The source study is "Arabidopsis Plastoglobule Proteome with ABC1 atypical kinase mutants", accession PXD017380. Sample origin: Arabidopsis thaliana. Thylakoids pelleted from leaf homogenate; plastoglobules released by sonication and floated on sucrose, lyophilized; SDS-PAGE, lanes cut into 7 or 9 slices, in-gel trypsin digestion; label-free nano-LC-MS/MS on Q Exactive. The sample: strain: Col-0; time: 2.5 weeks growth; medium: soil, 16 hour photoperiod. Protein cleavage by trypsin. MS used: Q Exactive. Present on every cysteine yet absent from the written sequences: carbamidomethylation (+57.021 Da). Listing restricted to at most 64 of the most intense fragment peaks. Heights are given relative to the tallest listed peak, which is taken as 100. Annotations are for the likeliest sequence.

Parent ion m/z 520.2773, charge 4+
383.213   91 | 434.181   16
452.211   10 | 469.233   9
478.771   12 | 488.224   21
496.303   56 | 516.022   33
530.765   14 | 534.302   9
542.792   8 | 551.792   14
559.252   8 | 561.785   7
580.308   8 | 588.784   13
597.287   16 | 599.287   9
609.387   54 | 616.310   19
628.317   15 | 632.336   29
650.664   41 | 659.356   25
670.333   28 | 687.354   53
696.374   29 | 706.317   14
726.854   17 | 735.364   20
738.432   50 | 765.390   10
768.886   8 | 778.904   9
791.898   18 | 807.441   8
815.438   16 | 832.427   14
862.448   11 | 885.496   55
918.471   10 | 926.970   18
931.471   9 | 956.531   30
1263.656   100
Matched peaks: no assignments
Top candidate: none found